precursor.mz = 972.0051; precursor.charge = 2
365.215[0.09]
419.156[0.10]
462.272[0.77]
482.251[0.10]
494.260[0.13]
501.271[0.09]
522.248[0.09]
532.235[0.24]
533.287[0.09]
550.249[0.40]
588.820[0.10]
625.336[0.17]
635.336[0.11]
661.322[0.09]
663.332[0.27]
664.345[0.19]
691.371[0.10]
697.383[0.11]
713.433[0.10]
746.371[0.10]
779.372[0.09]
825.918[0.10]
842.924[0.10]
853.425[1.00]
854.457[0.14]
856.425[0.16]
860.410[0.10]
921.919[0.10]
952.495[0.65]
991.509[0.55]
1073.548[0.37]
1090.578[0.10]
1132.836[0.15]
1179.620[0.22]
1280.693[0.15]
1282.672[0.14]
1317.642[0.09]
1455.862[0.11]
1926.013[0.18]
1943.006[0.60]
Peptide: YDASLITNIVPMYPAFK (99%)
Molecular formula: C92H139N19O25S
Calculated mass: 1941.9910 Da
Precursor error: +2.4 ppm
Matched intensity: 71%
From protein: Ectonucleotide pyrophosphatase/phosphodiesterase 2 (LOC116055694, A0A8C9XMB3)
Location: 687-703
Measured neutral mass: 1941.996 Da
Order not fixed by the main ion series: Y1-L5, P11-M12, A15-K17
Peak labels:
853.425 y7
462.272 y4
952.495 y8
1943.006 p
991.509 b9
550.249 b5
1073.548 b10-NH3
663.332 b6
532.235 b5-H2O
1179.620 y10
625.336 y5
635.336 a6
697.383 y12++
860.410 b8-H2O
419.156 b4-H2O
1090.578 b10
746.371 b7-H2O
533.287 y9++
365.215 y3

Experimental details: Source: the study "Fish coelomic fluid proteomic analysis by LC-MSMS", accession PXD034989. Proteins were proteolysed with trypsin. What were the spectra measured on? timsTOF Pro.